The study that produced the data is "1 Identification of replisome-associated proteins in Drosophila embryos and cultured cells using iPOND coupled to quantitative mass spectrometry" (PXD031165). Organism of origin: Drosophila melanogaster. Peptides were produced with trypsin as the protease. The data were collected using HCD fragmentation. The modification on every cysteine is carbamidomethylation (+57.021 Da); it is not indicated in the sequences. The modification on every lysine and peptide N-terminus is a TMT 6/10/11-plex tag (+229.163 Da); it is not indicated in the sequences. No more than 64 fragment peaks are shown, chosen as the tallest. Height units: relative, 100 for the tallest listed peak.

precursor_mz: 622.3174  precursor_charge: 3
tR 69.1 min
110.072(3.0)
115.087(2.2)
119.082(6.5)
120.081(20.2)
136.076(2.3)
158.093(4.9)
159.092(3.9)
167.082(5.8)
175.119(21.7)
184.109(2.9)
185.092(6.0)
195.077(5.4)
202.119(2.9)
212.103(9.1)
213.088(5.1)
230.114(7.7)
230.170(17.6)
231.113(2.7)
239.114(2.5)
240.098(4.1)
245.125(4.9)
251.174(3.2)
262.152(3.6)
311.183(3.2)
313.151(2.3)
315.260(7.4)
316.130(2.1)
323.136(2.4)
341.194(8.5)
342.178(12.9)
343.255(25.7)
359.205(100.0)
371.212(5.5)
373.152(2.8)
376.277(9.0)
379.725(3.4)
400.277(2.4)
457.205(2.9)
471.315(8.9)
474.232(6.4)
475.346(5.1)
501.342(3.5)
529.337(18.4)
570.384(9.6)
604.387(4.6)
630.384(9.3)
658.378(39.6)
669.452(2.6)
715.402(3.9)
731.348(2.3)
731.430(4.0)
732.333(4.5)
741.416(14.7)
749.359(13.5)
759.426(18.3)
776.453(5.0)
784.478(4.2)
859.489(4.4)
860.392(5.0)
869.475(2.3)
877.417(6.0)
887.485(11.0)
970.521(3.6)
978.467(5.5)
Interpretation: LWETQTQQFDPSR 99%
Precursor error: -0.8 ppm
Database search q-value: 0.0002
Neutral mass: 1863.930 Da
Ions assigned:
359.205	y3
658.378	b3
343.255	b1
175.119	y1
120.081	imm(F)
529.337	b2
759.426	b4
230.170	intact tag
741.416	b4-18
749.359	y6
342.178	y3-17
887.485	b5
630.384	a3
212.103	int. TQ-18
341.194	y3-18
230.114	int. TQ
315.260	a1
474.232	y4
877.417	y7
185.092	int. PS
167.082	int. PS-18
978.467	y8
213.088	int. DP
860.392	y7-17
245.125	y2-17
158.093	y1-17
732.333	y6-17
859.489	a5
731.430	a4
159.092	imm(W)
262.152	y2
970.521	b6-18
501.342	a2
202.119	int. TQ-28
457.205	y4-17
869.475	b5-18
731.348	y6-18
316.130	int. WE